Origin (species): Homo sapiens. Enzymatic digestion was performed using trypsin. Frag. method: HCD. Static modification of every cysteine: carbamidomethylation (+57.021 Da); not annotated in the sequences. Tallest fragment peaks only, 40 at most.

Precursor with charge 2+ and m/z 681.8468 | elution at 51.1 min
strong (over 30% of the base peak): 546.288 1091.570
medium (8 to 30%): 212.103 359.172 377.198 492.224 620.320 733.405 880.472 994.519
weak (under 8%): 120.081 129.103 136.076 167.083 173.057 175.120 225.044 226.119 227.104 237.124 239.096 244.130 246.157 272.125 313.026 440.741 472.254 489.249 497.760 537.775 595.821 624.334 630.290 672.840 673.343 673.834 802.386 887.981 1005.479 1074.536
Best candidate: N(deam)GVPNFLKDMAR
Probability correct: 0.99
Modifications: deamidation on N1
Calculated monoisotopic mass: 1361.6762 Da
Bonds covered: 11 of 11
Protein match: Phosphatidylcholine transfer protein (PCTP, Q9UKL6)
Position in protein: 194-205
Species: Homo sapiens
Residues whose order the peaks leave open: none
Peak labels: 546.288: y9(2+) | 1091.570: y9 | 880.472: y7 | 377.198: y3 | 212.103: internal PN | 620.320: y5 | 733.405: y6 | 994.519: y8 | 492.224: y4 | 359.172: internal PNF | 537.775: y9-17(2+) | 244.130: a3 | 497.760: y8(2+) | 175.120: y1 | 673.343: precursor-18(2+) M+1 | 624.334: y11(2+) | 672.840: precursor-18(2+) | 120.081: immonium F | 595.821: y10(2+) | 173.057: b2 | 272.125: b3 | 1074.536: y9-17 | 472.254: internal PNFL | 246.157: y2 | 489.249: y8-17(2+) | 440.741: y7(2+) | 630.290: b6